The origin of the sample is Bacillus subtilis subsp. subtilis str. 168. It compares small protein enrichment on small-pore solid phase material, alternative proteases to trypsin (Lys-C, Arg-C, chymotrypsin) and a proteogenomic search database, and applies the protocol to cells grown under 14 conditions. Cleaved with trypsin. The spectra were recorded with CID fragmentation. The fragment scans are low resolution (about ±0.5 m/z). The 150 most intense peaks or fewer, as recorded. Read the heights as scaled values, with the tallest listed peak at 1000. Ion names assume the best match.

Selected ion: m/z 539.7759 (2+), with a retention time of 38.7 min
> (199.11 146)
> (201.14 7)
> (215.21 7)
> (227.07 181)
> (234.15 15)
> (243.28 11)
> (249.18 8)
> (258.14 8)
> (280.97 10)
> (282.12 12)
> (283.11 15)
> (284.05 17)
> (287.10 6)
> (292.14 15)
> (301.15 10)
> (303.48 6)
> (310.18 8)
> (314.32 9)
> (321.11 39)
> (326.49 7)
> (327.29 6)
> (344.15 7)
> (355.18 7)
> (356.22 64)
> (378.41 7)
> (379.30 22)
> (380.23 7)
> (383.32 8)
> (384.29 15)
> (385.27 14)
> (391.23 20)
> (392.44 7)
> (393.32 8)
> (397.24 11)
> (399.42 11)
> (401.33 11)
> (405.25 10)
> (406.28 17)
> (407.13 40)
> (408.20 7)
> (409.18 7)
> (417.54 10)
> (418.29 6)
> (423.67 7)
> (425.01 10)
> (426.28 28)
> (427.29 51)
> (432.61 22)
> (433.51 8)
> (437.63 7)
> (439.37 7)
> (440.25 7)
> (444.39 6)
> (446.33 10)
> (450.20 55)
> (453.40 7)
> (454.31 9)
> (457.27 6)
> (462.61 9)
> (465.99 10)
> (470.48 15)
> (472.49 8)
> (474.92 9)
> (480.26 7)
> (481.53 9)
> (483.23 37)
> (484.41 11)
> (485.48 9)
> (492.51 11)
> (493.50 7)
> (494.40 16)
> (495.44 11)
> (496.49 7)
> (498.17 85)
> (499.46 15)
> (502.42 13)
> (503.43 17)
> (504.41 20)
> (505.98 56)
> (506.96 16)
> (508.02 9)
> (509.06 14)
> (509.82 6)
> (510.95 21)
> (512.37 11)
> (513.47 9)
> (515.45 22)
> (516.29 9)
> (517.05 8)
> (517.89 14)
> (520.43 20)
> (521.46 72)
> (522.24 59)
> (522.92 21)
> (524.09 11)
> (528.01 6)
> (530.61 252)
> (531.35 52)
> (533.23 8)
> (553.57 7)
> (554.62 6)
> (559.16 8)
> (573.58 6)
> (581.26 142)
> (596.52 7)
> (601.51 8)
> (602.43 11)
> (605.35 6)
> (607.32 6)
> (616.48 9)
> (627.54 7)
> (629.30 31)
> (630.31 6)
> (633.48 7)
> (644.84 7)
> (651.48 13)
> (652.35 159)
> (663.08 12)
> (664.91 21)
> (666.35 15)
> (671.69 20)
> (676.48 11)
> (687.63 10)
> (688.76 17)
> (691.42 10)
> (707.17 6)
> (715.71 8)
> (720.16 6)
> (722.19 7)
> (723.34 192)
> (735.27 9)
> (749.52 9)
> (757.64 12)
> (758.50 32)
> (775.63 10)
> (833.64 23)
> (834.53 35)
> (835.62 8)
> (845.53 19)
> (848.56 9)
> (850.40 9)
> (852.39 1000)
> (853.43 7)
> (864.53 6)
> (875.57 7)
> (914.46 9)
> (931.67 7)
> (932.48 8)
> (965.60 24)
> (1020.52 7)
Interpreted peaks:
321.11 y3
450.20 y4
581.26 y5
652.35 y6
723.34 y7
852.39 y8
965.60 y9
483.23 y9 2+
227.07 b2
356.22 b3
427.29 b4
498.17 b5
629.30 b6
758.50 b7
199.11 a2
530.61 precursor-H2O 2+
630.31 b6 13C
853.43 y8 13C
Call: IIEAAMESSK (confidence 99%)
Mods: none; Theoretical neutral mass: 1077.5376 Da; Precursor mass error: -0.3 ppm; Explained intensity: 60%; Backbone bonds with an ion: 7 of 9; From protein: scyllo-inositol 2-dehydrogenase (NADP(+)) IolW (iolW, O32223); Residues the ladder does not order: S8-K10